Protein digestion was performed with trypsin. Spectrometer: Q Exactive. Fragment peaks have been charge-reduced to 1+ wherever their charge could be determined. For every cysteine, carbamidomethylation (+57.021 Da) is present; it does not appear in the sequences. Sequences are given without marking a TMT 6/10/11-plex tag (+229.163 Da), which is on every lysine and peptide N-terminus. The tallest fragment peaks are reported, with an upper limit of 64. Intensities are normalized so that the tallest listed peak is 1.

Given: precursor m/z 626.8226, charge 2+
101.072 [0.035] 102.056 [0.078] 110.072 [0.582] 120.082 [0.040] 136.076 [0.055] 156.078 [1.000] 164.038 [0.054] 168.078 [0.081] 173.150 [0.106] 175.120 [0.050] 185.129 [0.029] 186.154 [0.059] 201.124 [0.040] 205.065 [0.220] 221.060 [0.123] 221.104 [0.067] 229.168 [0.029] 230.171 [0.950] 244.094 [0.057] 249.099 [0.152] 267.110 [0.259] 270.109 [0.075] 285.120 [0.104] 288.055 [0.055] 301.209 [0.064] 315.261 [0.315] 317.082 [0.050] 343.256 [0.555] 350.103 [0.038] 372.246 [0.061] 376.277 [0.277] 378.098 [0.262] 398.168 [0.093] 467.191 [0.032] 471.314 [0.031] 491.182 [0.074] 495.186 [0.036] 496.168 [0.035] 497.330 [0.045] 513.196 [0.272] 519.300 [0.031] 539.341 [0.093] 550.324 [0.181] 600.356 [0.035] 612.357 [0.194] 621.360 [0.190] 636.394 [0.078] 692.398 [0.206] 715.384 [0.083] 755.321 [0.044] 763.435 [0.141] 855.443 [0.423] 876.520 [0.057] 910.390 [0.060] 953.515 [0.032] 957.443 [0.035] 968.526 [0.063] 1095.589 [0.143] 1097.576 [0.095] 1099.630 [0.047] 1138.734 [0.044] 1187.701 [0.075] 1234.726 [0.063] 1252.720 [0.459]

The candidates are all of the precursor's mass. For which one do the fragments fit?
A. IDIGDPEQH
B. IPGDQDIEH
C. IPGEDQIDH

Answer: B
Matched b and y ion counts: 4 for A, 9 for B and 5 for C.

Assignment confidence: secure
Fragment annotation: 101.072 Q immonium, 102.056 E immonium, 110.072 H immonium, 156.078 y1, 230.171 whole tag, 244.094 internal DQ, 267.110 y2-H2O, 270.109 internal PGD, 285.120 y2, 315.261 a1, 343.256 b1, 398.168 y7-H2O++, 497.330 b3, 513.196 internal PGDQD, 612.357 b4, 855.443 b6, 910.390 y8, 968.526 b7, 1097.576 b8